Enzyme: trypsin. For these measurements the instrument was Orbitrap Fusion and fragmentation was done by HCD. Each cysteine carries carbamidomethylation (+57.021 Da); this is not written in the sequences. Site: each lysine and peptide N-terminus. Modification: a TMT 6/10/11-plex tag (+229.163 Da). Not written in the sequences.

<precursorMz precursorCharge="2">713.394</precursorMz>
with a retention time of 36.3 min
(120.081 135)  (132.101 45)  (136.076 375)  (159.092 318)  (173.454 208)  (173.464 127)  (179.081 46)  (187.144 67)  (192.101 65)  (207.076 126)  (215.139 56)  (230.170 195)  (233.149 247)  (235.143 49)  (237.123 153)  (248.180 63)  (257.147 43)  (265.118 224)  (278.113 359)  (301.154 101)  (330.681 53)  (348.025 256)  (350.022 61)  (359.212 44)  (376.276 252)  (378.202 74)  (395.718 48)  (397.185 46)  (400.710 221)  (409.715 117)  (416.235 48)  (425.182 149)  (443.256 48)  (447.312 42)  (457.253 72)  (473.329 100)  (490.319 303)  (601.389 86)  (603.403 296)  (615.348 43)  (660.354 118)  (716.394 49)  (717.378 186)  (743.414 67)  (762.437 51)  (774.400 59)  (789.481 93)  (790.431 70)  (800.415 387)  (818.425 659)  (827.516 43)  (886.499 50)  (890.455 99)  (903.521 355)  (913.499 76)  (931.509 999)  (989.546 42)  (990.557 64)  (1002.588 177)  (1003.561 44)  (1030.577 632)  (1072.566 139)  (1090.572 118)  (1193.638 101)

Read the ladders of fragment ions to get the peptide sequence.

Since the precursor at m/z 713.394 has charge 2+, its neutral mass is 1424.773 Da.

y series, read from the C-terminus, beginning at water plus a proton (19.018):
y1 132.101: +113.083 = L/I
y2 233.149: +101.048 = T
y 913.499: +680.350 = residues left unassigned
From the final y ion to the full peptide (MH+): 512.28 = a gap consistent with P + W, after taking off the terminal +229.16

From a start of one proton (1.007), the b ions read from the N-terminal end:
b1 359.212: +358.205 = E with the terminal +229.16
b2 416.235: +57.023 = G
b4 660.354: +244.119 = a gap consistent with F + P, or L/I + M
b5 717.378: +57.024 = G
b6 818.425: +101.047 = T
b7 931.509: +113.084 = L/I
b8 1030.577: +99.068 = V
b9 1193.638: +163.061 = Y
End of the b ladder to MH+ - H2O: 214.13 = a gap consistent with L/I + T

Given the precursor mass, the b ion at 416.235 and the y ion at 913.499 break bonds that are 97.05 apart: P
Given the precursor mass, the b ion at 660.354 and the y ion at 913.499 break bonds that are 147.07 apart: F

Calculated mass 1424.775 Da; matched peptide EGPFGTLVYTI. The masses do not tell L from I, so that choice is not read from the ladders.

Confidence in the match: 99%
Explained peaks: 132.101 y1, 233.149 y2, 913.499 y8, 359.212 b1, 416.235 b2, 660.354 b4, 717.378 b5, 818.425 b6, 931.509 b7, 1030.577 b8, 1193.638 b9, 215.139 y2-H2O, 378.202 y3-H2O, 800.415 b6-H2O, 790.431 a6, 1002.588 a8, 237.123 internal YT-CO, 265.118 internal YT, 615.348 internal PFGTLV, 120.081 imm. F, 136.076 imm. Y, 230.170 tag ion